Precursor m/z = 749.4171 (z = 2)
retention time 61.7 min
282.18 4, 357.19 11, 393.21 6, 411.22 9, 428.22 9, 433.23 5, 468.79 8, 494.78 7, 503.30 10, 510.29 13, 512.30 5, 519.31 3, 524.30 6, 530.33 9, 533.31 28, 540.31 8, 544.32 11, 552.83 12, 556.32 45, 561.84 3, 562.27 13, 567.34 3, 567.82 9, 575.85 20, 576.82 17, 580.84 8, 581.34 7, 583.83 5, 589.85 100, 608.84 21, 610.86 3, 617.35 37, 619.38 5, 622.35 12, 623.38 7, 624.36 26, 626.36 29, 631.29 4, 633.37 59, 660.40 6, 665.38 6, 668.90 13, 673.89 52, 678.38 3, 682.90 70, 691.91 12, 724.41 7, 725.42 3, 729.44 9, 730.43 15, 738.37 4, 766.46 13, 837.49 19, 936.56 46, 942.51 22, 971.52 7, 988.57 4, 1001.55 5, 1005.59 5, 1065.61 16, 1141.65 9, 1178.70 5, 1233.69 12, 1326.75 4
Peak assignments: y(4) (433.23), y(5) (562.27), y(9) (942.51), y(11) (1141.65), b(3) (357.19), b(4) (428.22), b(5) (556.32), b(7) (766.46), b(8) (837.49), b(9) (936.56), b(9) 2+ (468.79), b(10) (1065.61), b(10) 2+ (533.31), b(11) (1178.70), b(11) 2+ (589.85), b(12) 2+ (633.37), b(13) 2+ (682.90), b(10)-H2O 2+ (524.30), b(11)-H2O 2+ (580.84), b(11)-NH3 2+ (581.34), b(12)-H2O 2+ (624.36), b(13)-H2O 2+ (673.89), int PLA (282.18), int PLAVE (510.29), int PLAVEI (623.38)
ID: RAEAKPLAVEISVD [very strong, 99%]
Mods: none
Monoisotopic mass: 1496.8199 Da
Bonds covered: 10 of 13
Residues whose order the peaks leave open: R1-E3, P6-L7

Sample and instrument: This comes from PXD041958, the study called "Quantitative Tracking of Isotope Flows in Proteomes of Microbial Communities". Sample conditions: organism: acid mine drainage microbial community; material: biofilm; time: time point 0; setting: laboratory bioreactor, 40 °C, aerobic. Digestion enzyme: trypsin. Recorded with CID fragmentation (instrument: LTQ Orbitrap Velos).